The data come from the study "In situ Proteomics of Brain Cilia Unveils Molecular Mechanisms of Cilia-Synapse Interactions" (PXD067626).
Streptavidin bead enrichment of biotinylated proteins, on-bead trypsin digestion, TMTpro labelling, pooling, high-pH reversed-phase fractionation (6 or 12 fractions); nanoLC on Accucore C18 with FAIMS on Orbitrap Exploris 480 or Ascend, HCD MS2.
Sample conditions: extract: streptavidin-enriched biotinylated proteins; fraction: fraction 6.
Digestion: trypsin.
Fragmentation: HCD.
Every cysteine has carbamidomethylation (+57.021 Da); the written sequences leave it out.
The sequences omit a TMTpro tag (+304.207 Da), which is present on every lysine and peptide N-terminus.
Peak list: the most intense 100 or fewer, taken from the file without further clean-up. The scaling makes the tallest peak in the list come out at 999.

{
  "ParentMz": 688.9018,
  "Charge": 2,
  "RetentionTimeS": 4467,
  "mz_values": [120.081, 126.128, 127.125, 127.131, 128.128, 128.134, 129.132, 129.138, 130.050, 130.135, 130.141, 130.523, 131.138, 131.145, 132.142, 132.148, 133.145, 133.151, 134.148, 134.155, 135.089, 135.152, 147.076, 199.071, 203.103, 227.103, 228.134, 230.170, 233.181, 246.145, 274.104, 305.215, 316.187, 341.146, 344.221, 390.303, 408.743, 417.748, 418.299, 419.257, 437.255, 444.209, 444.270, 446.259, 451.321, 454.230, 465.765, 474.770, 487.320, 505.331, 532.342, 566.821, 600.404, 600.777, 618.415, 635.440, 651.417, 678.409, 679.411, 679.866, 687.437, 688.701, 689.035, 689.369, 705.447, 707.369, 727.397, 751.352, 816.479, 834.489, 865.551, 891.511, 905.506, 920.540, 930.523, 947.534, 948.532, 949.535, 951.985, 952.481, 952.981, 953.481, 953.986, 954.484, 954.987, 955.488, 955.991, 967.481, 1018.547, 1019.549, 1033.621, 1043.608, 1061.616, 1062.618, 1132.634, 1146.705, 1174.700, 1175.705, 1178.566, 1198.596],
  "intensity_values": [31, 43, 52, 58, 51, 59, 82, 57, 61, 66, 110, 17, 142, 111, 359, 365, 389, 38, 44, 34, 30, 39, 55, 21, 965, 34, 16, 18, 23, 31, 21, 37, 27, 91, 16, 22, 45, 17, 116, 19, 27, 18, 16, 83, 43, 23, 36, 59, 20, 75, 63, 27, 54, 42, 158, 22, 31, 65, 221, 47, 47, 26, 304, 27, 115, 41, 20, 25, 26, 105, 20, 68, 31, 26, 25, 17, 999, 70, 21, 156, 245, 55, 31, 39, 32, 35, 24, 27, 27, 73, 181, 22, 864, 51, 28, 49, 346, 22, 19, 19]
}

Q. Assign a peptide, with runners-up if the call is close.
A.
  LSLSEGGLIPS (0.99)

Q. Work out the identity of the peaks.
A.
203.10: y2
316.19: y3
418.30: b1
505.33: b2
618.42: b3
705.45: b4
834.49: b5
891.51: b6
948.53: b7
1061.62: b8
1174.70: b9
487.32: b2-H2O
600.40: b3-H2O
816.48: b5-H2O
930.52: b7-H2O
1043.61: b8-H2O
390.30: a1
920.54: a7
1033.62: a8
1146.71: a9
228.13: internal-GGL
274.10: internal-SEG
305.22: tag ion
126.13: reporter
127.13: reporter
127.13: reporter
128.13: reporter
128.13: reporter
129.13: reporter
129.14: reporter
130.14: reporter
130.14: reporter
131.14: reporter
131.15: reporter
132.14: reporter
132.15: reporter
133.15: reporter
133.15: reporter
134.15: reporter
134.16: reporter
135.15: reporter
949.54: b7 13C
1062.62: b8 13C
1175.71: b9 13C

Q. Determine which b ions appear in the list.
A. b1, b2, b3, b4, b5, b6, b7, b8 and b9.

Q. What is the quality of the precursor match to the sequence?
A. The computed m/z is 688.9014; the error is therefore +0.5 ppm.